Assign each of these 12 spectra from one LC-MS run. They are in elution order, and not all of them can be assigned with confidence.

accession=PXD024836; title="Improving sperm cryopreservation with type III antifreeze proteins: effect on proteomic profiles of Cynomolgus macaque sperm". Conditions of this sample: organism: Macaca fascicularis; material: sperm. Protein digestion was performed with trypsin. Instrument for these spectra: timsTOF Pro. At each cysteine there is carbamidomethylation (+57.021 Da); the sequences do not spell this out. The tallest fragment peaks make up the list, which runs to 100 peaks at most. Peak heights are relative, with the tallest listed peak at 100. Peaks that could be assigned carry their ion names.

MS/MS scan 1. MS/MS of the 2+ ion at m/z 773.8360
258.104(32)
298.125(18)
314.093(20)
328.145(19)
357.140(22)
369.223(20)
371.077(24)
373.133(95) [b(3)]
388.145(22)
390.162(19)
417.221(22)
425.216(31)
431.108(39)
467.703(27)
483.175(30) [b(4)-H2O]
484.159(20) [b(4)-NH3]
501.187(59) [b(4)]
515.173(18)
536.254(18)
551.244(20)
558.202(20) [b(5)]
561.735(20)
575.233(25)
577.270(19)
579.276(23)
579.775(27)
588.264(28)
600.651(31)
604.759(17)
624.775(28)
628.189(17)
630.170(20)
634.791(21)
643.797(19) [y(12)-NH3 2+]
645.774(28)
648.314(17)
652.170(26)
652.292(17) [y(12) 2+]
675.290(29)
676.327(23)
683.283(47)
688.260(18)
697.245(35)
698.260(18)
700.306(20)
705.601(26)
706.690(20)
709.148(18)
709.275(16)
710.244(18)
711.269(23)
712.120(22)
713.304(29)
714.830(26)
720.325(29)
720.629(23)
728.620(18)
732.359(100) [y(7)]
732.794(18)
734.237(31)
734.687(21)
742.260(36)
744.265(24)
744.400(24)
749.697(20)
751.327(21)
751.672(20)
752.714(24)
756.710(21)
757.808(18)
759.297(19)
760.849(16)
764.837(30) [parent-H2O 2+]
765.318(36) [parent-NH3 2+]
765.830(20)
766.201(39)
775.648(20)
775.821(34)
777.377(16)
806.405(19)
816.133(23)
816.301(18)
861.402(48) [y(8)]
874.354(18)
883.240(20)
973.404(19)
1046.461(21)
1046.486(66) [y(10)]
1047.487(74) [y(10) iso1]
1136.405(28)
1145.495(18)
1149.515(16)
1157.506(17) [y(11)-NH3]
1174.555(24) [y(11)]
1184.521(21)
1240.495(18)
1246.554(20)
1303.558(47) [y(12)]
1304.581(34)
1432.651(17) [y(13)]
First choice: NEEQGQEGVS[Dehydrated]CLSK
Reliability: very low, 20%
Not ruled out: NEEQGQEGVSCLS[Dehydrated]K [very low, 20%]
Neutral mass: 1545.657 Da

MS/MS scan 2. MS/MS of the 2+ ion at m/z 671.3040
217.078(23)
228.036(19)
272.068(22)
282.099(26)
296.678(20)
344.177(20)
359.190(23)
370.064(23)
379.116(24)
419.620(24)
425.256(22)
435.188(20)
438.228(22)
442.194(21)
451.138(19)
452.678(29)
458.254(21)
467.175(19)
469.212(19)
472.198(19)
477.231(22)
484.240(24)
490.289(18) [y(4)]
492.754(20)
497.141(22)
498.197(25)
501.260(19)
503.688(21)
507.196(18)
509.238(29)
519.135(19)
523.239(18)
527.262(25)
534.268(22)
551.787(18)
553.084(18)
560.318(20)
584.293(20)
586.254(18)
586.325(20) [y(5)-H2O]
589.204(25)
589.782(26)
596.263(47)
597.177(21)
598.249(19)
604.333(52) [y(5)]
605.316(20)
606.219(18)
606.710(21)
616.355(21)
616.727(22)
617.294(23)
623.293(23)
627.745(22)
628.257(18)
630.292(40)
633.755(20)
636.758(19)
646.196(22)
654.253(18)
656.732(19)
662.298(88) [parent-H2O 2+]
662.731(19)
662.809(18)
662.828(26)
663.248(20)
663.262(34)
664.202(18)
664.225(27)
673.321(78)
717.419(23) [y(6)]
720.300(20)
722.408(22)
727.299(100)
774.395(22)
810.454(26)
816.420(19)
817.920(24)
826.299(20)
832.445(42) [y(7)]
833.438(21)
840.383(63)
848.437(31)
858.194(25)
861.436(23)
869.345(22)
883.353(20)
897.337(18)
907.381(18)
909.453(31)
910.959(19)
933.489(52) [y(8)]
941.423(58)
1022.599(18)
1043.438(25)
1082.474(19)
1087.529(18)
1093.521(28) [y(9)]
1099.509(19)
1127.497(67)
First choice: M[Oxidation]TCTDINTLTR
Reliability: fairly high, 90%
Error: -9.7 ppm
Cleavages seen: 6 of 10
Neutral mass: 1340.593 Da

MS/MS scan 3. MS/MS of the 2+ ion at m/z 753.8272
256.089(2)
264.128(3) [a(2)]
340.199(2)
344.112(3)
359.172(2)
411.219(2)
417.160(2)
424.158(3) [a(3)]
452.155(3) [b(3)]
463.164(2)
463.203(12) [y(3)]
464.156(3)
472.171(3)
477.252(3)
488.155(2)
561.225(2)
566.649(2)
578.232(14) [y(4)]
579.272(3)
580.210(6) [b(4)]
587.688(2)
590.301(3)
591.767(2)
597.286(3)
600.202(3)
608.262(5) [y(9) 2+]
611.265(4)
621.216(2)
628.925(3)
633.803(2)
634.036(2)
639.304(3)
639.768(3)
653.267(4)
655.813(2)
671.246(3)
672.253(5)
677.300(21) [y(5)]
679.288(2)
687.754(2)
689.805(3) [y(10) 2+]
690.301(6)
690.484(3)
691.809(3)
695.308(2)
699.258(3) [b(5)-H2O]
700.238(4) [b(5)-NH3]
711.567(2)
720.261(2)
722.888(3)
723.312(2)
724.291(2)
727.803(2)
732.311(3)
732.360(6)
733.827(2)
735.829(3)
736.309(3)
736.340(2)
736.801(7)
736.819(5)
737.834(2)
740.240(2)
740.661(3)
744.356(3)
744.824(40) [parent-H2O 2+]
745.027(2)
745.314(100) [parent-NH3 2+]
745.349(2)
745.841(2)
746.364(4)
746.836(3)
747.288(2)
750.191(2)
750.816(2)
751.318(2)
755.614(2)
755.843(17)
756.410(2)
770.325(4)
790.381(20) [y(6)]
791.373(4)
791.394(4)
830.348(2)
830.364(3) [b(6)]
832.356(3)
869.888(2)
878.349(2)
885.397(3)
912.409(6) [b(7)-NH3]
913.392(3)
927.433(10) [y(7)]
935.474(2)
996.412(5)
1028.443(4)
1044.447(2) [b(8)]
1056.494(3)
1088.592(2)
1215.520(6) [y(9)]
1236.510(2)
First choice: QYCQHLVDQCR
Reliability: high, 99%
Error: -7.0 ppm
Cleavages seen: 8 of 10
Neutral mass: 1505.640 Da

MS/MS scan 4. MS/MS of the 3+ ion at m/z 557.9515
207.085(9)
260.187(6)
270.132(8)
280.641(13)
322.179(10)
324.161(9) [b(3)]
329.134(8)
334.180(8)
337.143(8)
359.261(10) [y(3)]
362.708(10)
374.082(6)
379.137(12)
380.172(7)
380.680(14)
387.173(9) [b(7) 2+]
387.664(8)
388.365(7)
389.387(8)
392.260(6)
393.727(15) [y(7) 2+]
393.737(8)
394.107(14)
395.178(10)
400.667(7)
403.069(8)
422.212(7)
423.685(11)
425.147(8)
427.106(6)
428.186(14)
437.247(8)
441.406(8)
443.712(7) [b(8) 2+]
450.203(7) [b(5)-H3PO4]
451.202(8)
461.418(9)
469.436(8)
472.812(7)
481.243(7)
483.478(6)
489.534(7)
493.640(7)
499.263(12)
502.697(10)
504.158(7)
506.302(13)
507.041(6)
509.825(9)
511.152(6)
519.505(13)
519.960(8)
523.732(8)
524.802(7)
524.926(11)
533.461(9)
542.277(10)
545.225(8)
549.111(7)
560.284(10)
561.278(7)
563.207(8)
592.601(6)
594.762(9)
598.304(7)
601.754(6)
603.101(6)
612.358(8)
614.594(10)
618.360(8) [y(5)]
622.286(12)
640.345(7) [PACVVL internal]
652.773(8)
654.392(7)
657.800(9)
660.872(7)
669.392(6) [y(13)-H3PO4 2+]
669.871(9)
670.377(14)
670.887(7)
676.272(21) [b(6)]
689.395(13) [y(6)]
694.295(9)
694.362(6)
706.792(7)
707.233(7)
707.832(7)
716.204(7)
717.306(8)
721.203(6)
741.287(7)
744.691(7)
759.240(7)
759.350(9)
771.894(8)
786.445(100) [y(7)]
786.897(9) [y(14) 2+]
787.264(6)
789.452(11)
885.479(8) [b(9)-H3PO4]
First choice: VHSS[Phospho]GKPIPACVVLK
Reliability: low, 60%
Not ruled out: VHS[Phospho]SGKPIPACVVLK [very low, 25%]
Neutral mass: 1670.833 Da

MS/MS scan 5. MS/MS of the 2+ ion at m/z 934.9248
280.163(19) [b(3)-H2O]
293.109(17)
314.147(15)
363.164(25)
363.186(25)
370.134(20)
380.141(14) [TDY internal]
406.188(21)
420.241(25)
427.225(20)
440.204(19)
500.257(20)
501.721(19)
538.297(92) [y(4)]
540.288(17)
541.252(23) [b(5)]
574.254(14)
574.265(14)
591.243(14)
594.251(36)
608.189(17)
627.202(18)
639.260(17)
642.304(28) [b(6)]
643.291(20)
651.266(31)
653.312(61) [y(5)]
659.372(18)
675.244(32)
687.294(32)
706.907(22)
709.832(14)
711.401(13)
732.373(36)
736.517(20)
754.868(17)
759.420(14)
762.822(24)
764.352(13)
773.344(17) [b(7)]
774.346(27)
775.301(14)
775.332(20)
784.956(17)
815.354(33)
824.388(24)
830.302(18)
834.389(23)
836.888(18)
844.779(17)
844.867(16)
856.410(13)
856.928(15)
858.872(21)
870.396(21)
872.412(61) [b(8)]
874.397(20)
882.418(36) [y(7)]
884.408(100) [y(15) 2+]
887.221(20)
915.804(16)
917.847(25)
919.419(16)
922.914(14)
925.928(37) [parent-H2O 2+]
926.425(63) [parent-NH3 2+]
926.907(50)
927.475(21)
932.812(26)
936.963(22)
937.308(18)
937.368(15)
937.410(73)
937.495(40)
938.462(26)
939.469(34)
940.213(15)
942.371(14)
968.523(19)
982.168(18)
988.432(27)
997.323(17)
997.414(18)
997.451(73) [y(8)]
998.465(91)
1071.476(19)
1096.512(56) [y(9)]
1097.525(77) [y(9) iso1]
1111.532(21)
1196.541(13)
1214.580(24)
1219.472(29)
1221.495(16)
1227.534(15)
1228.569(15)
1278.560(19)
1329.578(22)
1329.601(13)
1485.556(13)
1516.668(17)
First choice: TPVENTMVDQTDYSIR
Reliability: high, 99%
Error: -14.5 ppm
Cleavages seen: 8 of 15
Neutral mass: 1867.835 Da

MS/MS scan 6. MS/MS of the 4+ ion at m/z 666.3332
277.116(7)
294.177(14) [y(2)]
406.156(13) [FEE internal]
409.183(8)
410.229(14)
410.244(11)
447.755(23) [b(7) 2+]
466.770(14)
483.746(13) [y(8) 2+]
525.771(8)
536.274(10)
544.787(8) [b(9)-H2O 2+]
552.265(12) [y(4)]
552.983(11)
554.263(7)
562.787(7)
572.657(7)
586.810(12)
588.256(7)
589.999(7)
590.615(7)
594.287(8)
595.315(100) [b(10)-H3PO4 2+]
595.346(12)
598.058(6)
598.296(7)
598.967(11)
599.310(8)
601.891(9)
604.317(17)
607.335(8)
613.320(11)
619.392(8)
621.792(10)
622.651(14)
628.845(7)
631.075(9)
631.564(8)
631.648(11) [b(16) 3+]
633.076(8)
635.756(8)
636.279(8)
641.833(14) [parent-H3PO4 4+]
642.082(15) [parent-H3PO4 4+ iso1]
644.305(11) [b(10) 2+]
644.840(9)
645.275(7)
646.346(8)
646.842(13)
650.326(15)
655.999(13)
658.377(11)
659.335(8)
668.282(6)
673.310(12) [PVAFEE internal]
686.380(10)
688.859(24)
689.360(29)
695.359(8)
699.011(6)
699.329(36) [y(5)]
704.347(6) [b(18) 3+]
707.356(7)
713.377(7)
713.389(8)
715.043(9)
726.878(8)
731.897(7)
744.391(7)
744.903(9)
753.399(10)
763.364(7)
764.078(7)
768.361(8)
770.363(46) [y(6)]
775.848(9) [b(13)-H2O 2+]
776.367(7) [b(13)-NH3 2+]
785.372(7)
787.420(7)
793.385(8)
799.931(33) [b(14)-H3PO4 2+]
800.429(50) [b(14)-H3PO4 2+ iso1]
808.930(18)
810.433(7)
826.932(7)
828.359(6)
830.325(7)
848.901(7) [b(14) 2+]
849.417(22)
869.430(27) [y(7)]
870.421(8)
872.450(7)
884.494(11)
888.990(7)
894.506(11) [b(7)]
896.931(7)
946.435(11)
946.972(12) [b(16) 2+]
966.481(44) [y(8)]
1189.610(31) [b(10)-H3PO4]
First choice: EELRPIRPDT[Phospho]PPSKPVAFEEFK
Reliability: low, 55%
Not ruled out: EELRPIRPDTPPS[Phospho]KPVAFEEFK [very low, 15%]
Neutral mass: 2661.304 Da

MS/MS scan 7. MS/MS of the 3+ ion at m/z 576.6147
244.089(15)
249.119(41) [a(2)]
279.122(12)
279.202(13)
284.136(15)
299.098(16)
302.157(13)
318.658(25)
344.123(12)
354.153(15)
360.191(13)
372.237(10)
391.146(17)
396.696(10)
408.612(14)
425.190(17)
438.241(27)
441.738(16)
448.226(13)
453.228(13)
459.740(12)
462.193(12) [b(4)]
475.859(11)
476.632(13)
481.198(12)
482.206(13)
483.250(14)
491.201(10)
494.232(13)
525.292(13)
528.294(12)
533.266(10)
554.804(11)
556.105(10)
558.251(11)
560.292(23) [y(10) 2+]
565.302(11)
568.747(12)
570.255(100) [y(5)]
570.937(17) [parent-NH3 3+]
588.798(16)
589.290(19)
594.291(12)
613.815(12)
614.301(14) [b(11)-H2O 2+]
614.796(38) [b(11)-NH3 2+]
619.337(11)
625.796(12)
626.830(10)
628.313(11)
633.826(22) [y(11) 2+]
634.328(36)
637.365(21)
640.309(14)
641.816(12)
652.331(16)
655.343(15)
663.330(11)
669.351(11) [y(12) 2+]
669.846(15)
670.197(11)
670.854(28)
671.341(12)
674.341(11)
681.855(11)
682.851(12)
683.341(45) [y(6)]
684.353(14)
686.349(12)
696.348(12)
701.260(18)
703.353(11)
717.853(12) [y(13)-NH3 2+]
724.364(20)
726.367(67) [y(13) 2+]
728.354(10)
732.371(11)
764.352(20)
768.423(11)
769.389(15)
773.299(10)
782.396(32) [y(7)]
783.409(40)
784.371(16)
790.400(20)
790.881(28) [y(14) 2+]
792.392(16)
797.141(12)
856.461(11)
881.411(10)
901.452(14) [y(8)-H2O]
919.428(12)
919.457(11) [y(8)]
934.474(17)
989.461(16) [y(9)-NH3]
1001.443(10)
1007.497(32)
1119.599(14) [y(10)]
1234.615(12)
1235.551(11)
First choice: FENAFLSHVISQHQA
Reliability: high, 99%
Error: -11.8 ppm
Cleavages seen: 9 of 14
Neutral mass: 1726.822 Da

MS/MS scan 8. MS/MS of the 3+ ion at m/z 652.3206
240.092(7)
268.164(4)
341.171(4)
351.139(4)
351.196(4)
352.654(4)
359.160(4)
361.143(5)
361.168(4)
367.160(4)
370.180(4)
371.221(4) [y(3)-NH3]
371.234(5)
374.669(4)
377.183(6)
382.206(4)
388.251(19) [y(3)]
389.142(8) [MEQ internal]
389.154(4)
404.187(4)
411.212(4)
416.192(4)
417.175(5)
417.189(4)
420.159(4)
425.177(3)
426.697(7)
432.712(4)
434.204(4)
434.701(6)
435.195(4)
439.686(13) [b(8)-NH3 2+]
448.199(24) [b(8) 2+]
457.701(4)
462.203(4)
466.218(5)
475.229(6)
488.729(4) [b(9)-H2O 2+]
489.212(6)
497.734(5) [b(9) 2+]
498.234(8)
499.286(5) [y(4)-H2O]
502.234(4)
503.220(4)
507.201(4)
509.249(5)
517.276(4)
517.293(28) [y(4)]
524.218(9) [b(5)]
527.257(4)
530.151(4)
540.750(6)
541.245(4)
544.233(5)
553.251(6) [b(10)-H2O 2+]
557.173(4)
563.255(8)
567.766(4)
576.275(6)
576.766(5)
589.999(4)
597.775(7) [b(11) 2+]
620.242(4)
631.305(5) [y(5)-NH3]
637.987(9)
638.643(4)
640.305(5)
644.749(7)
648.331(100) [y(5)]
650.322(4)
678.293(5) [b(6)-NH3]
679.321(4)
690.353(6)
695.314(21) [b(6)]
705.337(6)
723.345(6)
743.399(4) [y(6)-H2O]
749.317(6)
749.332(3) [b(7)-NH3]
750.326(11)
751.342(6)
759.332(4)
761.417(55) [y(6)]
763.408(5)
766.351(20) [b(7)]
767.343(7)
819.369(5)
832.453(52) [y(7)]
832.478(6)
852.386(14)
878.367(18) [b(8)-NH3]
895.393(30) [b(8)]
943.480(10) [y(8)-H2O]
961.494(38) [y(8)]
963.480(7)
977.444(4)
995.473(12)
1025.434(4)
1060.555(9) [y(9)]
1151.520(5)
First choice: SGNQHK[Carbamyl]AEVEAIMEQLK
Reliability: fairly high, 90%
Error: -9.1 ppm
Cleavages seen: 10 of 16
Neutral mass: 1953.940 Da

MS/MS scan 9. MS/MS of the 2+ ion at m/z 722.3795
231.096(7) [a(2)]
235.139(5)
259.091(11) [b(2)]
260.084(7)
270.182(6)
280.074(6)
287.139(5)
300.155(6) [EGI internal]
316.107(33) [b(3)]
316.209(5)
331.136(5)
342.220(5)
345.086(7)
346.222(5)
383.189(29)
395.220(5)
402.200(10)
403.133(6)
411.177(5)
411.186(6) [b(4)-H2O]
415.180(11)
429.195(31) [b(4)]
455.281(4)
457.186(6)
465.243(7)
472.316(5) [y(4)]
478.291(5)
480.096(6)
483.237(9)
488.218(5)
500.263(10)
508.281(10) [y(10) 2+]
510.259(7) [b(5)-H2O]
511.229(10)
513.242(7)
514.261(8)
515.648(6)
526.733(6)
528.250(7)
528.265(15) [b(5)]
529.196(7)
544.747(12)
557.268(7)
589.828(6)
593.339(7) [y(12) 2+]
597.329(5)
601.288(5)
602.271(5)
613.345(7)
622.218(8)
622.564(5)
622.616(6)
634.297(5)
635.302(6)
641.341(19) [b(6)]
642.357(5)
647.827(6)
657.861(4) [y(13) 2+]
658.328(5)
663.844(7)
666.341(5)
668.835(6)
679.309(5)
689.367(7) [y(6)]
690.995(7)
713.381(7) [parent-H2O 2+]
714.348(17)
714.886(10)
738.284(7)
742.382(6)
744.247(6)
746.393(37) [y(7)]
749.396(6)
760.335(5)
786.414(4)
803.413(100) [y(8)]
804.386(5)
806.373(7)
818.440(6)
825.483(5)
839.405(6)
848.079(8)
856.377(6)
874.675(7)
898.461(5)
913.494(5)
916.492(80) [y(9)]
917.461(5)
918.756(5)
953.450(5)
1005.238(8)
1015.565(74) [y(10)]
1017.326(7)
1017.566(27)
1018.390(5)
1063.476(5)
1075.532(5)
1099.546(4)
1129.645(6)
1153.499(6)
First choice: EEGIVLGGGCALLR
Reliability: high, 99%
Error: -7.4 ppm
Cleavages seen: 9 of 13
Neutral mass: 1442.744 Da

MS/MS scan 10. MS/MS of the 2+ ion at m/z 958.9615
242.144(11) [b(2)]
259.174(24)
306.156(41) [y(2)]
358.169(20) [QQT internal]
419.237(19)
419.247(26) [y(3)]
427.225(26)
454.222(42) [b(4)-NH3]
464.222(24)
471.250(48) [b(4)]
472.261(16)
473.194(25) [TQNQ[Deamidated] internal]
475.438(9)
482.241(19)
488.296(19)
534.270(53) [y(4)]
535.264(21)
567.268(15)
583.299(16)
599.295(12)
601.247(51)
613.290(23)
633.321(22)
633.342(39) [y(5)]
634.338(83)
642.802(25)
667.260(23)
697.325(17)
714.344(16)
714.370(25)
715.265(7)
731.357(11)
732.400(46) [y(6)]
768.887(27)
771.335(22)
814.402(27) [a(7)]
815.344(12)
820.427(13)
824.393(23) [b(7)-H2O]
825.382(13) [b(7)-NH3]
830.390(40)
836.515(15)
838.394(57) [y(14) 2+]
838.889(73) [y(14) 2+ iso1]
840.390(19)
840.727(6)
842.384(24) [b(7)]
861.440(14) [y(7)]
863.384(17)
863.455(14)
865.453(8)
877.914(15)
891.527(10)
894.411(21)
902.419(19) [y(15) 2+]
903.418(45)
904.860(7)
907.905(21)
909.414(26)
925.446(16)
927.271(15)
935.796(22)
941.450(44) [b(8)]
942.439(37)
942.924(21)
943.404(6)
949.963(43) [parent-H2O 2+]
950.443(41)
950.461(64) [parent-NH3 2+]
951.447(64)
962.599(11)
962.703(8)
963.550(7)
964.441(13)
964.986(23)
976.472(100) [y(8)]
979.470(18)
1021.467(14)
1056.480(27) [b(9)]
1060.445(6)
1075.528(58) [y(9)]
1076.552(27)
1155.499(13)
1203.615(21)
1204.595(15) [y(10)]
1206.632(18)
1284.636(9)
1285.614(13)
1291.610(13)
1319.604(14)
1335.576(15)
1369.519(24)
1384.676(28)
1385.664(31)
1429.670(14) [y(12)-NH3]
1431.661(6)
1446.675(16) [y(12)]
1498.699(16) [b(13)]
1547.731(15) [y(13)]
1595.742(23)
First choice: LQQTQNQ[Deamidated]VDEVVDIMR
Reliability: low, 50%
Not ruled out: LQQTQN[Deamidated]QVDEVVDIMR [very low, 35%]; LQQTQ[Deamidated]NQVDEVVDIMR [very low, 10%]
Neutral mass: 1915.908 Da

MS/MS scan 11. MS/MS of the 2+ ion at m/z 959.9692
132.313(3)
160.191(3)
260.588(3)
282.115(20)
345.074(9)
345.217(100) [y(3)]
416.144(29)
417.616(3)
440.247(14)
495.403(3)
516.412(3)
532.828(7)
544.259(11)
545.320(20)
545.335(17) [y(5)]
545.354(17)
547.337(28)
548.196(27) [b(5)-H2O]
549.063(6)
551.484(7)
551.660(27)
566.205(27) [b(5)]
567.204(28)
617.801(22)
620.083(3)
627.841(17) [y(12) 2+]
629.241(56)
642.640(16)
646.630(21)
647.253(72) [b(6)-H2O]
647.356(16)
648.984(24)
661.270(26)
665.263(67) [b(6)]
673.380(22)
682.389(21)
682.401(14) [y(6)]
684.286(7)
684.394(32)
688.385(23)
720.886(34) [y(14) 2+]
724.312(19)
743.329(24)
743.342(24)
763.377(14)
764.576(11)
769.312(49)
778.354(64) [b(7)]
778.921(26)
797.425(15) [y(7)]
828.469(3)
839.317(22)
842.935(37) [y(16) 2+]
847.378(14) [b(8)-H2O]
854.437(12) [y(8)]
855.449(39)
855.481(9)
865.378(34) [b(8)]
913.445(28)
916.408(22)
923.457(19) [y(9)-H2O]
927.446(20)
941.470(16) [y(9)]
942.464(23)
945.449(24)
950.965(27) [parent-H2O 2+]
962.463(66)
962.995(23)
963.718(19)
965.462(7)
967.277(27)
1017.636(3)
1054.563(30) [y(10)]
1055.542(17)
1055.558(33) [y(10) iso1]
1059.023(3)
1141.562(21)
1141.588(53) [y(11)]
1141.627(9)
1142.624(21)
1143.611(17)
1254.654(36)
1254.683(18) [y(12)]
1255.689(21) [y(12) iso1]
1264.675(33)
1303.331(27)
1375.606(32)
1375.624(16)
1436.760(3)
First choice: SFEDSVISLSGDHSIIGR
Reliability: high, 99%
Error: -10.1 ppm
Cleavages seen: 12 of 17
Neutral mass: 1917.924 Da

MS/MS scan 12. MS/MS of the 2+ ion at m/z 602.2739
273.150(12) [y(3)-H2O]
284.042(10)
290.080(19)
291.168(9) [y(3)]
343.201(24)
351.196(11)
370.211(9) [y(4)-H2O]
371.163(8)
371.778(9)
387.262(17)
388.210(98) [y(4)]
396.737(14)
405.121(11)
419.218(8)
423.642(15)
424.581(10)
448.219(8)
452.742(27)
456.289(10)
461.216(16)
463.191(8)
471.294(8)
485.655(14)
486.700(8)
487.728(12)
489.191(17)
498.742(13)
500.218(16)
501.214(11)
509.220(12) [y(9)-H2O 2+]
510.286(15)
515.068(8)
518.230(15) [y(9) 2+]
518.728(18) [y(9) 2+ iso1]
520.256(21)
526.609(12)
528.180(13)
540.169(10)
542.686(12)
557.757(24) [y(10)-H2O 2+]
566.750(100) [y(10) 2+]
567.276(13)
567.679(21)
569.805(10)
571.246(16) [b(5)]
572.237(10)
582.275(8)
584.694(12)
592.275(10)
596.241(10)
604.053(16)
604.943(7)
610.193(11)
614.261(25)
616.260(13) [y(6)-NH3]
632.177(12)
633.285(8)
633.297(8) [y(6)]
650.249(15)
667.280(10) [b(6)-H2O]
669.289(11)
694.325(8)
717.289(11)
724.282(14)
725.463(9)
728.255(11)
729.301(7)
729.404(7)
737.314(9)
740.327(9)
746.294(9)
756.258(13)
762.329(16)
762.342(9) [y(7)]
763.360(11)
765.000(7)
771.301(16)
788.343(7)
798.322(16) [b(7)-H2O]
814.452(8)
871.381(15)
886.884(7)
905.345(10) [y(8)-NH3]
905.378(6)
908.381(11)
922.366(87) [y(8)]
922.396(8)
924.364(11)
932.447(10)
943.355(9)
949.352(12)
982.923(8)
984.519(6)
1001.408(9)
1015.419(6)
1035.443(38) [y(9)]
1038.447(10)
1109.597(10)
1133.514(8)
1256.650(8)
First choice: APLCENMPSGK
Reliability: high, 99%
Error: -7.6 ppm
Cleavages seen: 7 of 10
Neutral mass: 1202.533 Da